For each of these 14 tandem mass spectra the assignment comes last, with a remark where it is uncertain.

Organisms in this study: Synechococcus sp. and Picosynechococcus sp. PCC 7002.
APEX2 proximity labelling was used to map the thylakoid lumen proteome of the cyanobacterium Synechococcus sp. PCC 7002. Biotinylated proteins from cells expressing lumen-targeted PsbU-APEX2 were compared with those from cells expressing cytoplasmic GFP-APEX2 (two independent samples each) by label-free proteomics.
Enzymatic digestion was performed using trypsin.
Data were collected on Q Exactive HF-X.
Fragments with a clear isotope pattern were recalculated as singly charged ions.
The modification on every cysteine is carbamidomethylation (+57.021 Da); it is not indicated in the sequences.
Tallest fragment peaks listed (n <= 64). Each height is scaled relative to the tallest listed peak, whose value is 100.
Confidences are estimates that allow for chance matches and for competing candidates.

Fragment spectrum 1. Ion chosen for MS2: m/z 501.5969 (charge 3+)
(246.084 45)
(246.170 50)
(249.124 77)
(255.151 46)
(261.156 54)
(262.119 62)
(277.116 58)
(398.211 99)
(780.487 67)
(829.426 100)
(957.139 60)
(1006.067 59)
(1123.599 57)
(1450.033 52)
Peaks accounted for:
m/z 261.156: y2
m/z 398.211: y3
m/z 829.426: y7
m/z 262.119: b3
Ranked matches:
#1 GGFEGLLGNLFHNK (0.90)
Chemical formula: C69H103N19O19 | Calculated mass: 1501.7678 Da | Precursor mass error: +0.7 ppm

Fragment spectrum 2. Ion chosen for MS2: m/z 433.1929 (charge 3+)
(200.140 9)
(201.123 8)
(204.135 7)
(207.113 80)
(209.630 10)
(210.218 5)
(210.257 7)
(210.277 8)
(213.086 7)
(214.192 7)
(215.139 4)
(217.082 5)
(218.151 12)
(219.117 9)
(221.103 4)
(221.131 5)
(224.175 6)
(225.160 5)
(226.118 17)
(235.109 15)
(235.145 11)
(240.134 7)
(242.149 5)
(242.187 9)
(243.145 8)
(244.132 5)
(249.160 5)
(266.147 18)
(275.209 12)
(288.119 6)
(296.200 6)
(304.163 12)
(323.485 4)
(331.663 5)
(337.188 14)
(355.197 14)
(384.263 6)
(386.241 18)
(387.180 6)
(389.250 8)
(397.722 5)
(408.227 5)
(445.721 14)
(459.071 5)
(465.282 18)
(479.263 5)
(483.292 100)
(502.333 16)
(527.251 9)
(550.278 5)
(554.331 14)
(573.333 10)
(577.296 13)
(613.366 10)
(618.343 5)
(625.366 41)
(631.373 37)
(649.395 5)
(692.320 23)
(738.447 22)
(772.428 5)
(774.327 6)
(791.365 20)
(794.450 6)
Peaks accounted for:
m/z 209.630: y3 2+
m/z 331.663: y5 2+
m/z 791.365: y6
m/z 445.721: y7 2+
m/z 527.251: y8 2+
m/z 774.327: y6-NH3
m/z 387.180: y6-H2O 2+
m/z 217.082: a2
Ranked matches:
#1 EDYVEEDRSR (0.90)
Chemical formula: C52H80N16O23 | Calculated mass: 1296.5582 Da | Precursor mass error: -1.0 ppm

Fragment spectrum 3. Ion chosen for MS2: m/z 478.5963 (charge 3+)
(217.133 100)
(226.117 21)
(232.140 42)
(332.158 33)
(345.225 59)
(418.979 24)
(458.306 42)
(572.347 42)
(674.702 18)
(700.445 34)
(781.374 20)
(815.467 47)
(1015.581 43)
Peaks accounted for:
m/z 232.140: y2
m/z 345.225: y3
m/z 458.306: y4
m/z 572.347: y5
m/z 700.445: y6
m/z 815.467: y7
m/z 1015.581: y9
m/z 332.158: int. SPF
Ranked matches:
#1 SSPFSIDKNLLGR (0.99)
Chemical formula: C63H104N18O20 | Calculated mass: 1432.7674 Da | Precursor mass error: -0.2 ppm

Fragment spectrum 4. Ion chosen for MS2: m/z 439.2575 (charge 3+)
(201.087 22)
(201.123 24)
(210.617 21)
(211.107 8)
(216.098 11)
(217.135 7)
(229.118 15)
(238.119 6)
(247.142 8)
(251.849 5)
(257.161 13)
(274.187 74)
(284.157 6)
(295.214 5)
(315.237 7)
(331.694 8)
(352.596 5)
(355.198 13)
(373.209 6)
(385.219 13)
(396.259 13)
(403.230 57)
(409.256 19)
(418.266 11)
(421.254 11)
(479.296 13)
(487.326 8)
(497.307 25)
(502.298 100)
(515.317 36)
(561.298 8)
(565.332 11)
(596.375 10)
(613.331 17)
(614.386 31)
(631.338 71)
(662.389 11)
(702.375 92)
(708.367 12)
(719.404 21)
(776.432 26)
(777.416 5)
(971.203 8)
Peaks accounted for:
m/z 274.187: y2
m/z 403.230: y3
m/z 502.298: y4
m/z 631.338: y5
m/z 702.375: y6
m/z 515.317: b5
m/z 614.386: b6
m/z 257.161: y2-NH3
m/z 385.219: y3-H2O
m/z 613.331: y5-H2O
m/z 295.214: b3-H2O
m/z 396.259: b4-H2O
m/z 497.307: b5-H2O
m/z 596.375: b6-H2O
m/z 487.326: a5
m/z 201.087: int. AE
m/z 201.123: int. TV
m/z 211.107: int. EV-H2O
m/z 229.118: int. EV
m/z 373.209: int. ATTV
Ranked matches:
#1 KIATTVAEVEVR (0.99)
Chemical formula: C57H102N16O19 | Calculated mass: 1314.7507 Da | Precursor mass error: -0.0 ppm

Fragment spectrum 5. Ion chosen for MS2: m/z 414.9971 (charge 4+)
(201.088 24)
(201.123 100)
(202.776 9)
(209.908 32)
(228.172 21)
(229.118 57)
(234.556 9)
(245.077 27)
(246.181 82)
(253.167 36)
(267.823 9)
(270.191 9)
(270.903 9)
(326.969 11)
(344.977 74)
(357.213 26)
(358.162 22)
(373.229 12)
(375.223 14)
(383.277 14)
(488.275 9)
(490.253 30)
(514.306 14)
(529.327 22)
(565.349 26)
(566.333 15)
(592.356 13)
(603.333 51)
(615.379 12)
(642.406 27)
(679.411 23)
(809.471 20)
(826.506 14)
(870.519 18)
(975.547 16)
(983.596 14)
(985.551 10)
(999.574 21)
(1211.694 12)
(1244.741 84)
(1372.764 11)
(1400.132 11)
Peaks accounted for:
m/z 246.181: y2
m/z 375.223: y3
m/z 490.253: y4
m/z 603.333: y5
m/z 975.547: y8
m/z 488.275: y8 2+
m/z 566.333: y9 2+
m/z 1244.741: y10
m/z 679.411: y11 2+
m/z 229.118: b2
m/z 228.172: y2-H2O
m/z 357.213: y3-H2O
m/z 201.123: a2
m/z 201.088: int. EA
m/z 245.077: int. DE
m/z 270.191: int. IR
m/z 358.162: int. LDE
m/z 383.277: int. IIR
m/z 529.327: int. RPFK
Ranked matches:
#1 VEAIIRPFKLDEVK (0.99)
Chemical formula: C77H129N19O21 | Calculated mass: 1655.9610 Da | Precursor mass error: -1.1 ppm

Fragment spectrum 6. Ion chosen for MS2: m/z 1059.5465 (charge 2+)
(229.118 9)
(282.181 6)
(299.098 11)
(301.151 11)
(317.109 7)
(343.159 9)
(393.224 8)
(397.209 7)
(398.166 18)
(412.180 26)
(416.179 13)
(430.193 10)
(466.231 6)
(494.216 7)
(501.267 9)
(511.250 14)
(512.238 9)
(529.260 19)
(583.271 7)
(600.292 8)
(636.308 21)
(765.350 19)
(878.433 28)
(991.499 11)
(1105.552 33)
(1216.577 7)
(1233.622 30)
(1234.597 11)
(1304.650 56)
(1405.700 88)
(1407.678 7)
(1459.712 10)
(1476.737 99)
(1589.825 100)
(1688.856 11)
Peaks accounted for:
m/z 393.224: y3
m/z 636.308: y5
m/z 765.350: y6
m/z 878.433: y7
m/z 1105.552: y9
m/z 1233.622: y10
m/z 1304.650: y11
m/z 1405.700: y12
m/z 1476.737: y13
m/z 1589.825: y14
m/z 229.118: b2
m/z 343.159: b3
m/z 430.193: b4
m/z 529.260: b5
m/z 1459.712: y13-NH3
m/z 412.180: b4-H2O
m/z 511.250: b5-H2O
m/z 512.238: b5-NH3
m/z 501.267: a5
m/z 299.098: int. DNS-H2O
m/z 301.151: int. NSV
m/z 317.109: int. DNS
m/z 416.179: int. DNSV
Ranked matches:
#1 IDNSVLATAQNIIENEFAR (0.99)
Chemical formula: C91H148N26O32 | Calculated mass: 2117.0753 Da | Precursor mass error: +1.5 ppm

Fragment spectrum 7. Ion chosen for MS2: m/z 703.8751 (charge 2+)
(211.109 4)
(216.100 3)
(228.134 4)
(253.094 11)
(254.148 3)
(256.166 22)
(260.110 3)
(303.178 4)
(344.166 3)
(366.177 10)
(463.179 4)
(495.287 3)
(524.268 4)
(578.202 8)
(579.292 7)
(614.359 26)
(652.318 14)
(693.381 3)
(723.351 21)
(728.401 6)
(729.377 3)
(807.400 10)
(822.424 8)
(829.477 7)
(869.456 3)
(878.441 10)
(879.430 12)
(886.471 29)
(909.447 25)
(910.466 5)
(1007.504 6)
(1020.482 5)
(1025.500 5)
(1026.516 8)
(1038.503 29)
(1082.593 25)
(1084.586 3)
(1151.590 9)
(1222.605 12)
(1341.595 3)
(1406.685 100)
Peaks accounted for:
m/z 524.268: y3
m/z 652.318: y5
m/z 723.351: y6
m/z 822.424: y7
m/z 909.447: y8
m/z 1038.503: y9
m/z 1151.590: y10
m/z 1222.605: y11
m/z 256.166: b3
m/z 344.166: y2-NH3
m/z 1020.482: y9-H2O
m/z 228.134: int. VAG
Ranked matches:
#1 AIALESVAGAYWR (0.99)
Chemical formula: C65H99N17O18 | Calculated mass: 1405.7354 Da | Precursor mass error: +0.2 ppm

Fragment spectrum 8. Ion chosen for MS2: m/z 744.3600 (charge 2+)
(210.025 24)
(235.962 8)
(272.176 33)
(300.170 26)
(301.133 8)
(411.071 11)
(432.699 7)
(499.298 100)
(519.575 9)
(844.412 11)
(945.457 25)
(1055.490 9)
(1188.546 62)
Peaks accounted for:
m/z 499.298: y4
m/z 844.412: y7
m/z 945.457: y8
m/z 1188.546: y10
m/z 300.170: b2
m/z 272.176: a2
Ranked matches:
#1 LWDQTETDPNLR (0.90)
Chemical formula: C64H98N18O23 | Calculated mass: 1486.7052 Da | Precursor mass error: +0.2 ppm

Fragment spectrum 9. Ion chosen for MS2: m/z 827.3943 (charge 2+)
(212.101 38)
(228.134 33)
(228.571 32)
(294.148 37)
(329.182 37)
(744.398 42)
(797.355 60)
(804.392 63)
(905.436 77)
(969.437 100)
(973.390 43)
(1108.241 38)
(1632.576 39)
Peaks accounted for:
m/z 294.148: y2
m/z 797.355: y6
m/z 969.437: y8
m/z 228.134: b3
m/z 329.182: b4
m/z 804.392: y7-CH4SO
m/z 905.436: y8-CH4SO
Ranked matches:
#1 VAGTADGITALQM[Oxidation]DM[Oxidation]K (0.90)
Chemical formula: C67H116N18O26S2 | Calculated mass: 1652.7750 Da | Precursor mass error: -0.6 ppm

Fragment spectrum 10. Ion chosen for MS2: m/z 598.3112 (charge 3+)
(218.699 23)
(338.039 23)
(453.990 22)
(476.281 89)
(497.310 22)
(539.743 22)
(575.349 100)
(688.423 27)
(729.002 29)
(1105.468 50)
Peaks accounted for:
m/z 476.281: y4
m/z 575.349: y5
m/z 688.423: y6
Ranked matches:
#1 AGSTGERPFSDIVTSIR (0.60)

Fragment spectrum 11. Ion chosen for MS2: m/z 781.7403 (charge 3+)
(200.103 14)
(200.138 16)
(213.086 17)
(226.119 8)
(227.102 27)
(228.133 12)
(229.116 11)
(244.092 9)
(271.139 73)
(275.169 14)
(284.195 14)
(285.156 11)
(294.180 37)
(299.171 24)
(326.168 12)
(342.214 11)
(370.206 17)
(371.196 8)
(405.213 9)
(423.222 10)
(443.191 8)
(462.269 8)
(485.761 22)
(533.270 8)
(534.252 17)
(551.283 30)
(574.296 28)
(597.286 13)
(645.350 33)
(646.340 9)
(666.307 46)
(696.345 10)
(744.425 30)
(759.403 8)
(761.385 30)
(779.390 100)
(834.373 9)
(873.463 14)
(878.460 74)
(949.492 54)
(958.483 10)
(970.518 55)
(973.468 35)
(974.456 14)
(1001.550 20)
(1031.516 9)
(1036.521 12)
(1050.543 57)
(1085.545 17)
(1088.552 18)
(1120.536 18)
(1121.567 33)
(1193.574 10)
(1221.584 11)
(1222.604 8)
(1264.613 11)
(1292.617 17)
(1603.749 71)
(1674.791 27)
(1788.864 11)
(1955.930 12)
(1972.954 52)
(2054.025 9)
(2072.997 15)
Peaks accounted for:
m/z 275.169: y2
m/z 645.350: y6
m/z 744.425: y7
m/z 873.463: y8
m/z 970.518: y9
m/z 485.761: y9 2+
m/z 1085.545: y10
m/z 284.195: b3
m/z 1088.552: b10
Ranked matches:
#1 IGIIQETFGEGLDPEVAEAVQK (0.90)
Chemical formula: C104H167N25O36 | Calculated mass: 2342.2006 Da | Precursor mass error: -0.6 ppm

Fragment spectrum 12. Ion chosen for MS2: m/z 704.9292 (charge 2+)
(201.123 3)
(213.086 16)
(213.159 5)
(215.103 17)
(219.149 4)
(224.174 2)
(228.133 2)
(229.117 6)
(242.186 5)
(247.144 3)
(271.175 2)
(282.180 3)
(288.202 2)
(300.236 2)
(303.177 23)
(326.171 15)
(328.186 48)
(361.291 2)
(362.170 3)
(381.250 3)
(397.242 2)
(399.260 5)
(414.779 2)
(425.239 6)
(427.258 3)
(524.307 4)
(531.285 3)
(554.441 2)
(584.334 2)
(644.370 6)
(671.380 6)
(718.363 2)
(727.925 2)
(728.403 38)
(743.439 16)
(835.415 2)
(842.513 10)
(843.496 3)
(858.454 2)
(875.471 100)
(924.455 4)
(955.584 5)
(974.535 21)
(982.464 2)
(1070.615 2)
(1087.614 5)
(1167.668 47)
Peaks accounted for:
m/z 303.177: y2
m/z 531.285: y4
m/z 644.370: y5
m/z 743.439: y6
m/z 842.513: y7
m/z 955.584: y8
m/z 1070.615: y9
m/z 1167.668: y10
m/z 584.334: y10 2+
m/z 242.186: b2
m/z 224.174: b2-H2O
m/z 326.171: int. IPD
m/z 328.186: int. DIV
m/z 425.239: int. PDIV
m/z 524.307: int. PDIVV
Ranked matches:
#1 KIPDIVVIIDQR (0.99)
Chemical formula: C64H113N17O18 | Calculated mass: 1407.8449 Da | Precursor mass error: -0.8 ppm

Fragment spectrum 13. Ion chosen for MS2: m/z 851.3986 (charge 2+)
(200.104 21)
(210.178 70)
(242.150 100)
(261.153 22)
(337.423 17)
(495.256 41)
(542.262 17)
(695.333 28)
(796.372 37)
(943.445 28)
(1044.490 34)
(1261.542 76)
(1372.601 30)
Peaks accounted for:
m/z 261.153: y2
m/z 495.256: y4
m/z 695.333: y6
m/z 796.372: y7
m/z 943.445: y8
m/z 1044.490: y9
m/z 1261.542: y11
m/z 242.150: b3
m/z 1372.601: y12-NH3
Ranked matches:
#1 GLAAQGCTFTAEYANK (0.99)
Chemical formula: C73H112N20O25S | Calculated mass: 1700.7828 Da | Precursor mass error: -0.1 ppm

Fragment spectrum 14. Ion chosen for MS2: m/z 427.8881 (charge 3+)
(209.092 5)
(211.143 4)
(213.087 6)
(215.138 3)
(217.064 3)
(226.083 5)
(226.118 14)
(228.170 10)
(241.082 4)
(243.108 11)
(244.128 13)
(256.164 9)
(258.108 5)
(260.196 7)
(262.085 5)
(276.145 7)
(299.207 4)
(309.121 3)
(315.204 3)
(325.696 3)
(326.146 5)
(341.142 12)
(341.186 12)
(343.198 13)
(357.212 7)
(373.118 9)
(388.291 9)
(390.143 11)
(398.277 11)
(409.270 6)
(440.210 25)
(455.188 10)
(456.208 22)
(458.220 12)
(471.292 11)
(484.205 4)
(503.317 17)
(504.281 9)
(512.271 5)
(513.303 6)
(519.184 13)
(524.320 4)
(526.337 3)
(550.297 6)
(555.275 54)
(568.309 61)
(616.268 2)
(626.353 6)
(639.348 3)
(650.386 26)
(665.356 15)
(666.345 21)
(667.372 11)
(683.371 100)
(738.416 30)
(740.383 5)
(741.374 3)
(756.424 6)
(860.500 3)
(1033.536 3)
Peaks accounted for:
m/z 260.196: y2
m/z 388.291: y3
m/z 503.317: y4
m/z 650.386: y5
m/z 325.696: y5 2+
m/z 262.085: b2
m/z 390.143: b3
m/z 519.184: b4
m/z 326.146: b3-CH4SO
m/z 373.118: b3-NH3
m/z 455.188: b4-CH4SO
Ranked matches:
#1 M[Oxidation]NQEIFDKIK (0.90)
Chemical formula: C56H92N14O18S | Calculated mass: 1280.6435 Da | Precursor mass error: -0.8 ppm